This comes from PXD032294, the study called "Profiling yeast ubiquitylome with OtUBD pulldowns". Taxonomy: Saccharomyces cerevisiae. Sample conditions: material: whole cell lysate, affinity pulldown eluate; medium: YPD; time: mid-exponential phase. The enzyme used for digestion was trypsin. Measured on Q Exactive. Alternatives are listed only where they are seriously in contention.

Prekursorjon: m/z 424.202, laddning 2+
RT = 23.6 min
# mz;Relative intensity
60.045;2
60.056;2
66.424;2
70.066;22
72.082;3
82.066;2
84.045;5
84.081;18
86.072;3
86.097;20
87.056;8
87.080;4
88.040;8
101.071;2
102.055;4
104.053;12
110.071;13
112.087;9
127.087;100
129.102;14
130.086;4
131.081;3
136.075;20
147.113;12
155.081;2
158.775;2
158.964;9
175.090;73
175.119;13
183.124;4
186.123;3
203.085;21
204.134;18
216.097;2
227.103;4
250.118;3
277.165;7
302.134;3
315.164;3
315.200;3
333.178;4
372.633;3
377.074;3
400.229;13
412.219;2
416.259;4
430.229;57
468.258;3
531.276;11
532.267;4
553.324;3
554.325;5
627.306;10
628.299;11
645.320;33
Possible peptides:
1. AMNTPEGK | confident, 99%
Chemical formula: C34H58N10O13S | Matched intensity: 56% | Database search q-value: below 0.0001 | From protein: Low-affinity glucose transporter HXT1 (HXT1, P32465) | Taxon: Saccharomyces cerevisiae | Observed mass: 846.389 Da
Ion assignments:
70.066,imm. P
84.045,imm. E-H2O
84.081,imm. K-NH3
87.056,imm. N
102.055,imm. E
104.053,imm. M
129.102,y1-H2O
130.086,y1-NH3
147.113,y1
175.090,a2
186.123,y2-H2O
203.085,b2
204.134,y2
216.097,internal NT
227.103,internal PE
315.164,y3-H2O
333.178,y3
412.219,y4-H2O
430.229,y4
531.276,y5
627.306,y6-H2O
628.299,y6-NH3
645.320,y6